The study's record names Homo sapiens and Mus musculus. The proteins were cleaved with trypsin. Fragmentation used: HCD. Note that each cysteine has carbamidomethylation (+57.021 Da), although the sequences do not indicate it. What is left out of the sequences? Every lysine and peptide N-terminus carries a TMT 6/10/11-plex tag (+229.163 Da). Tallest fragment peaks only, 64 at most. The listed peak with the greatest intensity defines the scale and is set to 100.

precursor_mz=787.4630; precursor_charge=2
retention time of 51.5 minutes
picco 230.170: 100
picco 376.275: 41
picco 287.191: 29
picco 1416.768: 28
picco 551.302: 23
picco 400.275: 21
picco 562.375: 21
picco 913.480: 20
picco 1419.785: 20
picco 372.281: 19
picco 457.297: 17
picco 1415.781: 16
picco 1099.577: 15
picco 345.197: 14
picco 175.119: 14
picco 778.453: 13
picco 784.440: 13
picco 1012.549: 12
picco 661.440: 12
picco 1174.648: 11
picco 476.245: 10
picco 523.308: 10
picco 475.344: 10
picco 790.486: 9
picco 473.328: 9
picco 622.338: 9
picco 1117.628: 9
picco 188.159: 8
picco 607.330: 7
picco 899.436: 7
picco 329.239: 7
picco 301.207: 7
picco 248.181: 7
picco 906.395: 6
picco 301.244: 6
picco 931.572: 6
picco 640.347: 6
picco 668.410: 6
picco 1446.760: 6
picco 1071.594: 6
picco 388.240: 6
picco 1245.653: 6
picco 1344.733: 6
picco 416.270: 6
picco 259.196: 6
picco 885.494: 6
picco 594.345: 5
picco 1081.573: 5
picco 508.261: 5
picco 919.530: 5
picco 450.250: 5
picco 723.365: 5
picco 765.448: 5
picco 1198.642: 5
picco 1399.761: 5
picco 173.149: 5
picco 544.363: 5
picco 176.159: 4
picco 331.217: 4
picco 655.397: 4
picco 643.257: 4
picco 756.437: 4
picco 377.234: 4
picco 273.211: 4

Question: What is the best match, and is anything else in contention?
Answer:
  GLGPTEEVSVK - confident, 99%

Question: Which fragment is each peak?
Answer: 230.170 cleaved tag; 259.196 a1; 287.191 b1; 372.281 a2; 376.275 y1; 400.275 b2; 457.297 b3; 475.344 y2; 544.363 y3-18; 562.375 y3; 655.397 b5; 661.440 y4; 778.453 p-18(2+); 784.440 b6; 790.486 y5; 913.480 b7; 919.530 y6; 1012.549 b8; 1081.573 b9-18; 1099.577 b9; 1117.628 y8; 1174.648 y9; 1198.642 b10

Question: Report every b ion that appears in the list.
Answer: b1, b2, b3, b5, b6, b7, b8, b9 and b10.

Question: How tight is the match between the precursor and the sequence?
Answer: The error is -0.9 ppm, given a calculated m/z of 787.4637.